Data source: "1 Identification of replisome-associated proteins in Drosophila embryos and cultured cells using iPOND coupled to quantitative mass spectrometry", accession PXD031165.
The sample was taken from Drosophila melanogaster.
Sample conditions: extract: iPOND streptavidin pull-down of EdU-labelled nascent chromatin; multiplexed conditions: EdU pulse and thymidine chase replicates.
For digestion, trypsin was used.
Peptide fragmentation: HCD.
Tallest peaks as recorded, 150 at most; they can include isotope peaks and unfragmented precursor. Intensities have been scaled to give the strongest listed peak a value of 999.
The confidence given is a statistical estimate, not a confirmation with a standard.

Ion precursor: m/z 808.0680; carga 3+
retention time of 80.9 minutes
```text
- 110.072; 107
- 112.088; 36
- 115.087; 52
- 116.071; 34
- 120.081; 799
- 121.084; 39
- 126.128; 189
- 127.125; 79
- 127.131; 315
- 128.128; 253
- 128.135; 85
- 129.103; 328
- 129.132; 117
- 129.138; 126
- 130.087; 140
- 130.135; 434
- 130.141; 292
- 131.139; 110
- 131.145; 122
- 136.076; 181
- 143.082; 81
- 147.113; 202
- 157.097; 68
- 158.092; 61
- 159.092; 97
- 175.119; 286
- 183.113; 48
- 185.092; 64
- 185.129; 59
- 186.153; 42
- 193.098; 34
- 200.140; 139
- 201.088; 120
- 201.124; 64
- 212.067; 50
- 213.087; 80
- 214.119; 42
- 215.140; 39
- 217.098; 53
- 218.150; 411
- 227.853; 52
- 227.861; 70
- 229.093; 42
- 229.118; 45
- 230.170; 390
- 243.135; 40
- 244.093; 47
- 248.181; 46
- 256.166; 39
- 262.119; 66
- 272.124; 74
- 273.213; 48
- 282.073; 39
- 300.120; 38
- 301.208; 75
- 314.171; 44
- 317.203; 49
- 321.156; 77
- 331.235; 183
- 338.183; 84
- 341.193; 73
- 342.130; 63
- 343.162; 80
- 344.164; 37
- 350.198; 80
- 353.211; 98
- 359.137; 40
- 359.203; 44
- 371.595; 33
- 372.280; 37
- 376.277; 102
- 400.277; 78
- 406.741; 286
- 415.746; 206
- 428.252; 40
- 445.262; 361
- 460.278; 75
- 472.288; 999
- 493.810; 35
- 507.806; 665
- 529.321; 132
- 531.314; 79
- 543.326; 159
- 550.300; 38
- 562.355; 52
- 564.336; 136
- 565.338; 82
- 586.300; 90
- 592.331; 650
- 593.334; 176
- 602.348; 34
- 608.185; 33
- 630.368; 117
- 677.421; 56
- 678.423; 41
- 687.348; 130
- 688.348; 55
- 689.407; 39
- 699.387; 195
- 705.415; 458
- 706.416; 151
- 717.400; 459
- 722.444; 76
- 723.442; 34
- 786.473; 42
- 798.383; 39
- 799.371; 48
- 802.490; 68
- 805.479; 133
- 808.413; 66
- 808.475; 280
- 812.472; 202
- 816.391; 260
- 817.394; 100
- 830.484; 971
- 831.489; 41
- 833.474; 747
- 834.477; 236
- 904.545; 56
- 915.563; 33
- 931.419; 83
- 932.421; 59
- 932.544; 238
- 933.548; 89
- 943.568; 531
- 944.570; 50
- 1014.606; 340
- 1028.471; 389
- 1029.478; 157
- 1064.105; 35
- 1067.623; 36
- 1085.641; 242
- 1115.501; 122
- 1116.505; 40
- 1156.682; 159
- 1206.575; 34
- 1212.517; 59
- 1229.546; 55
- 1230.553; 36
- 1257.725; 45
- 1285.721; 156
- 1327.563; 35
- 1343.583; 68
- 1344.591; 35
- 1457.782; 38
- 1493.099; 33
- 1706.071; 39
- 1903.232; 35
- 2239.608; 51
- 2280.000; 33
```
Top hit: (tmt)-SQFLQVFNNSPDETTFYR (prob. 0.99)
Molecular formula: C107[13C]4H161N26[15N]O34
Theoretical neutral mass: 2421.1804 Da
Precursor error: +0.7 ppm
Backbone bonds with an ion: 16 of 17
From protein: Protein transport protein SEC23 (Sec23, A0A0B4K5Z8)
Protein's organism: Drosophila melanogaster
Measured neutral mass: 2421.182 Da
Annotated peaks: imm R-NH3 = 112.088 | imm F = 120.081 | imm F 13C = 121.084 | reporter ion = 126.128 | reporter ion = 127.125 | reporter ion = 127.131 | reporter ion = 128.128 | reporter ion = 128.135 | reporter ion = 129.132 | reporter ion = 129.138 | reporter ion = 130.135 | reporter ion = 130.141 | reporter ion = 131.139 | reporter ion = 131.145 | imm Y = 136.076 | y1-NH3 = 158.092 | y1 = 175.119 | tag ion = 230.170 | internal SPD = 300.120 | b1 = 317.203 | y2-NH3 = 321.156 | y2 = 338.183 | internal PDE = 342.130 | b2 = 445.262 | a3 = 564.336 | a3 13C = 565.338 | y4 = 586.300 | b3 = 592.331 | b3 13C = 593.334 | a4 = 677.421 | a4 13C = 678.423 | y5 = 687.348 | y5 13C = 688.348 | b4 = 705.415 | b4 13C = 706.416 | y6-H2O = 798.383 | y6-NH3 = 799.371 | a5 = 805.479 | y6 = 816.391 | y6 13C = 817.394 | b5 = 833.474 | b5 13C = 834.477 | a6 = 904.545 | y7 = 931.419 | y7 13C = 932.421 | b6 = 932.544 | b6 13C = 933.548 | y8 = 1028.471 | y8 13C = 1029.478 | y9 = 1115.501 | y9 13C = 1116.505 | y10-NH3 = 1212.517 | y10 = 1229.546 | y10 13C = 1230.553 | y11 = 1343.583 | y11 13C = 1344.591